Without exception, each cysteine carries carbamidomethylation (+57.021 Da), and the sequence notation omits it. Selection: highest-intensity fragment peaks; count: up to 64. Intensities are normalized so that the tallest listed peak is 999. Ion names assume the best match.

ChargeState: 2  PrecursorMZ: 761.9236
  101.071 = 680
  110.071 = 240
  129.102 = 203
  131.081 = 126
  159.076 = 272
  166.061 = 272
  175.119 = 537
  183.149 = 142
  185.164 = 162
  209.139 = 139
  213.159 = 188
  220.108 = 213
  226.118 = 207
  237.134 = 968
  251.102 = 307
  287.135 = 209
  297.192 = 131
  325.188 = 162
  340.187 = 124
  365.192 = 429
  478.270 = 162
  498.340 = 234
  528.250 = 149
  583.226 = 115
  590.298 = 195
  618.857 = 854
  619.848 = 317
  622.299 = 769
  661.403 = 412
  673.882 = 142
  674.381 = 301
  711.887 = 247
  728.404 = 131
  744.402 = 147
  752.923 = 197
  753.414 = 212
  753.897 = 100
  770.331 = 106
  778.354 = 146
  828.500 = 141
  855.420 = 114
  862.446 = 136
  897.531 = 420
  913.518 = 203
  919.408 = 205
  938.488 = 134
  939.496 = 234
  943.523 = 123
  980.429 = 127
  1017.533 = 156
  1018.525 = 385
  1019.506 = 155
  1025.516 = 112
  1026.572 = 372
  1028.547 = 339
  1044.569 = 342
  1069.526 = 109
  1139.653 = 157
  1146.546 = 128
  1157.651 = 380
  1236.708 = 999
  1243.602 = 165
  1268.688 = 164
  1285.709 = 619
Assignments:
175.119: y1
498.340: y4
661.403: y5
897.531: y7
1026.572: y8
1139.653: y9
1236.708: y10
618.857: y10++
159.076: b2
287.135: b3
862.446: b8
673.882: y11-H2O++
674.381: y11-NH3++
131.081: a2
752.923: precursor-H2O++
753.414: precursor-NH3++
340.187: internal PIE
101.071: immonium Q
110.071: immonium H
Leading candidate: SAQPIEHVYPLIR (99%)
Monoisotopic mass: 1521.8304 Da | Precursor error: +1.5 ppm | Intensity explained: 39% | Cleavages seen: 8 of 12 | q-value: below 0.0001
Probably co-isolated: VHQLTDAEVLQIR, charge 2, m/z 761.42; its peaks: b2 237.134, b3 365.192, y8 943.523, y9 1044.569, y10 1157.651, y11 1285.709

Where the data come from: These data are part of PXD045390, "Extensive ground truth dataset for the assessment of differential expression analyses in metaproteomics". Proteins were subjected to digestion with trypsin. The peptide ions were fragmented by HCD; the mass spectrometer was Orbitrap Exploris 480.